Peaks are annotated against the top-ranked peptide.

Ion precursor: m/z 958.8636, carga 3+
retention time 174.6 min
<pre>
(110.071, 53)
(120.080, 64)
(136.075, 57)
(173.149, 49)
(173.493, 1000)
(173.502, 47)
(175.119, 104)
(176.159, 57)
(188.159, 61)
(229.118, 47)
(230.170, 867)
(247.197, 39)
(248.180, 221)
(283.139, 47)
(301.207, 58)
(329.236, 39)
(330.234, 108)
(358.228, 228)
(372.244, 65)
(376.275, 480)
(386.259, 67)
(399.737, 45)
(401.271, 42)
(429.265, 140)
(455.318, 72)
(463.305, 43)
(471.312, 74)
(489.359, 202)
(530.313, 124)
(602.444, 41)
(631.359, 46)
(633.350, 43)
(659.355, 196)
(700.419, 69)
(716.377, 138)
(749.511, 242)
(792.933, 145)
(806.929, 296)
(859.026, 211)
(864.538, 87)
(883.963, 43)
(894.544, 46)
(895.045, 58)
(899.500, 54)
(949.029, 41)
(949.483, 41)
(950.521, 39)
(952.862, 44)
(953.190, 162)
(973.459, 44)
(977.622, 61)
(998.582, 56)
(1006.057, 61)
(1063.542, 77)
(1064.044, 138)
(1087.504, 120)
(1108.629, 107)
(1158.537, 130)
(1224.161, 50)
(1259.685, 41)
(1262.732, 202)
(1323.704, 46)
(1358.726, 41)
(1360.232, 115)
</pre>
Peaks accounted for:
immonium F	120.08
int LD	229.12
cleaved tag	230.17
int NAP	283.14
a1	330.23
b1	358.23
y1	376.28
a2	401.27
b2	429.27
int PK(tmt)	455.32
y2	489.36
b3	530.31
y3	602.44
a4	631.36
b4	659.36
b5	716.38
y4	749.51
b11++	806.93
y11++	859.03
y5	864.54
b13++	883.96
y12++	894.54
y12++ isotope	895.05
b14++	949.48
precursor-H2O+++	952.86
precursor-NH3+++	953.19
b7	973.46
y6	977.62
b16++	1063.54
b16++ isotope	1064.04
b8	1087.50
b9	1158.54
y9	1262.73
Top hit: (tmt)-QATEGPC(cam)NAPK(tmt)PGMLDFILK(tmt)
Probability correct: 99%
Next best: none close
Mods: a TMT 6/10/11-plex tag on the N-terminus, carbamidomethylation on C7, a TMT 6/10/11-plex tag on K11 and a TMT 6/10/11-plex tag on K20; Theoretical neutral mass: 2873.5752 Da; Precursor mass error: -2.2 ppm; Matched intensity: 62%; Cleavages seen: 16 of 19; Neutral mass: 2873.569 Da

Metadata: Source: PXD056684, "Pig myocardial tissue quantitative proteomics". The origin of the sample is Sus scrofa domesticus. Sample conditions: strain: Large White; material: myocardial tissue. Cleaved with trypsin. Instrument used: Orbitrap Fusion. Fragmentation used: HCD.